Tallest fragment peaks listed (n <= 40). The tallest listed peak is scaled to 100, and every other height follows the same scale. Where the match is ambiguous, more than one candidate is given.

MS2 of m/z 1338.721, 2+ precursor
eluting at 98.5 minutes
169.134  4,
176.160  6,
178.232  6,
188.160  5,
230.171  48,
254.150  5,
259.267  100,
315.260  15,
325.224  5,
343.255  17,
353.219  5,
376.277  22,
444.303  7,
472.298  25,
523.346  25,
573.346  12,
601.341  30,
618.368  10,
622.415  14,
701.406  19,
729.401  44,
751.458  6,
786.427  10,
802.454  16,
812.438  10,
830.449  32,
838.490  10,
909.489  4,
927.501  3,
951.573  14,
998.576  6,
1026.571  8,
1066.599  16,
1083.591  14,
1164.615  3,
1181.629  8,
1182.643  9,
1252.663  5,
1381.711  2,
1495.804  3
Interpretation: [TMT6plex]-IEEQTPVGVLEADDLSEVFK[TMT6plex] (firm, 99%)
Modifications: a TMT 6/10/11-plex tag on the N-terminus and a TMT 6/10/11-plex tag on K20
Molecular formula: C114[13C]8H196N24[15N]2O40
Monoisotopic mass: 2675.4311 Da
Explained intensity: 74%
Bonds covered: 18 of 19
Source protein: Spore coat protein B (cotB, P07789)
Residues: 154-173
Assigned peaks: 230.171 = tag ion | 254.150 = int PVG | 315.260 = a1 | 343.255 = b1 | 353.219 = int PVGV | 376.277 = y1 | 444.303 = a2 | 472.298 = b2 | 523.346 = y2 | 573.346 = a3 | 601.341 = b3 | 622.415 = y3 | 701.406 = a4 | 729.401 = b4 | 751.458 = y4 | 802.454 = a5 | 812.438 = b5-H2O | 830.449 = b5 | 838.490 = y5 | 909.489 = b6-H2O | 927.501 = b6 | 951.573 = y6 | 998.576 = a7 | 1026.571 = b7 | 1066.599 = y7 | 1083.591 = b8 | 1181.629 = y8 | 1252.663 = y9 | 1381.711 = y10

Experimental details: The biological source of the sample is Bacillus subtilis PY79. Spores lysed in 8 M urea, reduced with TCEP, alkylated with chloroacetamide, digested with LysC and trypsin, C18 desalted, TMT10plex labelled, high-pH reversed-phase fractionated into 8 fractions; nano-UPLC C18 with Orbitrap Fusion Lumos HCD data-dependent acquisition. Sample details: strain: PY79; material: mature spores; extract: high pH reversed-phase peptide fraction; fraction: 3. enzyme=trypsin.